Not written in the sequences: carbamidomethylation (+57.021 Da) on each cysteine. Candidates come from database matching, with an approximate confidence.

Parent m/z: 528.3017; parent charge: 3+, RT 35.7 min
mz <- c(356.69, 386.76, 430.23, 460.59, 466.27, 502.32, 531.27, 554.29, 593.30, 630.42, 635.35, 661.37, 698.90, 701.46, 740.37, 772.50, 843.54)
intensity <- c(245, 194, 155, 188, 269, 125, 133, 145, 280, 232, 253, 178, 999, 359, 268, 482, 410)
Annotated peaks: 502.32 y4, 630.42 y5, 701.46 y6, 772.50 y7, 843.54 y8, 698.90 y12++, 430.23 b4, 593.30 b5, 740.37 b6
Candidate: SVKDYFAAAKEILK (near certain, 99%)
Modified residues: none | Molecular formula: C74H119N17O21 | Explained intensity: 67% | Bonds covered: 8 of 13 | Neutral mass: 1581.883 Da

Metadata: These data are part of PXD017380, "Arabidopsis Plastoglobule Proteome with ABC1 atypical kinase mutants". The sample was obtained from Arabidopsis thaliana. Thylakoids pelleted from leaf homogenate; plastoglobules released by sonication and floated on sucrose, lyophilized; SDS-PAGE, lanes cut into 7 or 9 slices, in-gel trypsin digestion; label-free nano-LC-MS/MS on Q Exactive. Experimental condition: strain: Col-0; time: 2.5 weeks growth; medium: soil, 16 hour photoperiod. The enzyme used for digestion was trypsin. Mass spectrometer used: Q Exactive.